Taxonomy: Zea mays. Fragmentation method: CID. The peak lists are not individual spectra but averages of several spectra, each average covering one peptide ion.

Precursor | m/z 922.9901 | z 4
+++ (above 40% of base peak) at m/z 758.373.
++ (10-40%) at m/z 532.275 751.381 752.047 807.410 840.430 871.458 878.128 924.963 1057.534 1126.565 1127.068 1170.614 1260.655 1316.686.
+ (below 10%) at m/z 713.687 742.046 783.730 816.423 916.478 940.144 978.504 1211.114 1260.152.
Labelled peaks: 532.275 [y4] | 758.373 [y6] | 871.458 [y7] | 1057.534 [y8] | 1170.614 [y9] | 713.687 [b21 3+] | 1126.565 [b22 2+] | 751.381 [b22 3+] | 783.730 [b23 3+] | 807.410 [b24 3+] | 1260.152 [b25 2+] | 840.430 [b25 3+] | 1316.686 [b26 2+] | 878.128 [b26 3+] | 940.144 [b27 3+] | 1260.655 [b25 2+ iso1]
Peptide call: AAHLLQADGTIPIHHAGASYNLPAVIWLPEPYPR
Match confidence: probable, 90%
Modifications: none; Elemental formula: C172H258N46O45; Theoretical neutral mass: 3687.9314 Da; Matched intensity: 77%; Bond coverage: 9 of 33; Residues the ladder does not order: A1-N21, P29-E30, P31-R34